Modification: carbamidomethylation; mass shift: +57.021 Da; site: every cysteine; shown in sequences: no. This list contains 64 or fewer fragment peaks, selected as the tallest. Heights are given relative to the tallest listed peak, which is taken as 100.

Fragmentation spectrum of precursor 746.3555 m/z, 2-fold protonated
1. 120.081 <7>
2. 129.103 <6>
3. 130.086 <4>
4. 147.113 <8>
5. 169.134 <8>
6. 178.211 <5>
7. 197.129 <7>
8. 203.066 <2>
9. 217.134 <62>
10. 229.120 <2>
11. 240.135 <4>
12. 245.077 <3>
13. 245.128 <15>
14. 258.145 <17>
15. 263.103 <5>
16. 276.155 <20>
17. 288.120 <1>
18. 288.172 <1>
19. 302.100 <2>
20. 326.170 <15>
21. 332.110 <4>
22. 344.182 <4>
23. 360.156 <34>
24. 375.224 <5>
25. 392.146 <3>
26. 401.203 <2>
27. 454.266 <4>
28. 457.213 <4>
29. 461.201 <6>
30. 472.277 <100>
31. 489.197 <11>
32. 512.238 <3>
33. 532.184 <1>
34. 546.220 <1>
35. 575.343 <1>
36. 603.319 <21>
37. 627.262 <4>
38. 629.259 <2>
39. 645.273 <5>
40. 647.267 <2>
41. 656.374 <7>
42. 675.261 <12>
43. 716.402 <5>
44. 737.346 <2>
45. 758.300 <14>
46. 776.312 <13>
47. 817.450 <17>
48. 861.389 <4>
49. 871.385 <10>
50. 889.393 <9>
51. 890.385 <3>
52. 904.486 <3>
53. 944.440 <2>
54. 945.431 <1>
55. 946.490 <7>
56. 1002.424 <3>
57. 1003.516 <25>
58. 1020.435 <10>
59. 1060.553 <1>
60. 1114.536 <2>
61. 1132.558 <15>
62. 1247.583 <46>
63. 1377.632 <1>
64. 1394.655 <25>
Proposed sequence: PFDEGETLMPVEK, firm
Molecular formula: C66H102N14O23S
Explained intensity: 92%
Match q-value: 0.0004
From protein: U5 small nuclear ribonucleoprotein 200 kDa helicase (LOC113505650, A0A7E5WTU0)
Residues: 457-469
Species: Trichoplusia ni
Observed mass: 1490.696 Da
Order taken from the database: none
Assigned peaks:
mz,ion
472.277,y4
217.134,a2
1247.583,y11
360.156,b3
1394.655,y12
1003.516,y9
603.319,y5
276.155,y2
817.450,y7
258.145,y2-H2O
326.170,int PVE
1132.558,y10
245.128,b2
758.300,b7-H2O
776.312,b7
675.261,b6
489.197,b4
871.385,b8-H2O
1020.435,b9
889.393,b8
147.113,y1
169.134,int PV-CO
946.490,y8
197.129,int PV
120.081,immonium F
461.201,a4
129.103,y1-H2O
716.402,y6
263.103,int FD
375.224,y3
457.213,int MPVE
454.266,y4-H2O
130.086,y1-NH3
344.182,int ETL
245.077,int DE
392.146,int FDE
1002.424,b9-H2O
401.203,int GETL
647.267,a6
737.346,parent-H2O++
302.100,int DEG
1114.536,y10-H2O
229.120,int VE
546.220,b5
288.120,int GET
1377.632,y12-NH3

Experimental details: The study covers Spodoptera frugiperda and Trichoplusia ni. Sample details: strain: High Five; material: cells; extract: tryptic peptides, high pH reversed-phase prefractionated; method: MaxQuant Andromeda peak list, HCD FTMS. Protease: trypsin. Fragment m/z values are singly charged equivalents where a charge could be assigned, and as recorded otherwise.